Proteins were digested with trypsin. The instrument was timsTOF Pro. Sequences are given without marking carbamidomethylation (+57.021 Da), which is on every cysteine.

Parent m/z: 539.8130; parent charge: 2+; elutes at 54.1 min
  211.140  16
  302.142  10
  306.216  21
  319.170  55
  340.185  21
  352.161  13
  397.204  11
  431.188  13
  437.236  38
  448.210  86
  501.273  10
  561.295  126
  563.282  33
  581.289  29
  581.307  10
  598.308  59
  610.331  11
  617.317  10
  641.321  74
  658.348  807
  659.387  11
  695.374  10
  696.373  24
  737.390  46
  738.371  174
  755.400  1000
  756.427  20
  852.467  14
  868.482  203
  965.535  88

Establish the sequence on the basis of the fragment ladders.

With a charge of 2+, the precursor at m/z 539.8130 amounts to 1077.611 Da as a neutral molecule.

y series read C-terminus first; origin at water plus a proton (19.018):
y? 319.170: +300.152 = unidentified residues
y? 448.210: +129.040 = E
y? 561.295: +113.085 = L/I
y? 658.348: +97.053 = P
y? 755.400: +97.052 = P
y? 868.482: +113.082 = L/I
y? 965.535: +97.053 = P
Taking the last y ion from MH+ leaves 113.08 = L/I

Sequence with mass gaps: LPLPPLE[300.152 Da]. Read L as L or I.

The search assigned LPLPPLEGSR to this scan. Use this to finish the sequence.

GSR weighs 300.155, for the gap of 300.152.
Total: 1077.618 Da calculated, 1077.611 Da from the precursor.

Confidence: very strong, 99%
Interpreted peaks:
m/z 755.400: y7
m/z 658.348: y6
m/z 868.482: y8
m/z 738.371: y7-NH3
m/z 561.295: y5
m/z 965.535: y9
m/z 448.210: y4
m/z 641.321: y6-NH3
m/z 319.170: y3
m/z 737.390: y7-H2O
m/z 437.236: PPLE internal
m/z 581.289: PPLEGS internal
m/z 306.216: b3-H2O
m/z 340.185: PLE internal
m/z 211.140: b2
m/z 431.188: y4-NH3
m/z 397.204: PLEG internal
m/z 302.142: y3-NH3